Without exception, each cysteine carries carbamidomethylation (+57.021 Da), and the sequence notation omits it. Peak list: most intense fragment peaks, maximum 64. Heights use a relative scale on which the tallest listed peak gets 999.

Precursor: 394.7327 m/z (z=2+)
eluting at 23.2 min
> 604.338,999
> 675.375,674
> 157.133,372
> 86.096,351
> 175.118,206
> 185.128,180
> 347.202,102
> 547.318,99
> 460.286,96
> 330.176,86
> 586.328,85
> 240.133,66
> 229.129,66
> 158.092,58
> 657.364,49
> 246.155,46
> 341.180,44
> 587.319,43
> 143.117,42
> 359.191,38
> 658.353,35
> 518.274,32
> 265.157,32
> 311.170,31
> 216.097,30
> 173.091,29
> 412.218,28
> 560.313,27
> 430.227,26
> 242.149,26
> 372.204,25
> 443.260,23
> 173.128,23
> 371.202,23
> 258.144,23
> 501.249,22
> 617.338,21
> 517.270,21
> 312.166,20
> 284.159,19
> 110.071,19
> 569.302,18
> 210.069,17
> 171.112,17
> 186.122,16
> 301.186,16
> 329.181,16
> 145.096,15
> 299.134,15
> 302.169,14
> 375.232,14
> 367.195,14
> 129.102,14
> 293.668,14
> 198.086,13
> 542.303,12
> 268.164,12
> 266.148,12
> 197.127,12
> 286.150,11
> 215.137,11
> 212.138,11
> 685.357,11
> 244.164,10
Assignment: LAGSLTAR
ID confidence: very strong
PTMs: none; Error: -5.5 ppm
Peaks accounted for: 86.096: Imm-L/I, 145.096: int TA-CO, 157.133: a2, 158.092: y1-NH3, 173.091: int TA, 175.118: y1, 185.128: b2, 197.127: int LT-H2O, 198.086: int AGS-H2O, 215.137: int LT, 216.097: int AGS, 229.129: y2-NH3, 240.133: int GSL-H2O, 242.149: b3, 246.155: y2, 258.144: int GSL, 265.157: y5-H2O^2+, 284.159: int SLT-H2O, 293.668: y6-H2O^2+, 301.186: a4, 302.169: int SLT, 311.170: b4-H2O, 329.181: b4, 330.176: y3-NH3, 347.202: y3, 359.191: int GSLT, 443.260: y4-NH3, 460.286: y4, 547.318: y5, 586.328: y6-H2O, 604.338: y6, 657.364: y7-H2O, 658.353: y7-NH3, 675.375: y7

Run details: Protease used: trypsin. The measurements used Orbitrap Fusion Lumos as the mass spectrometer and HCD for fragmentation.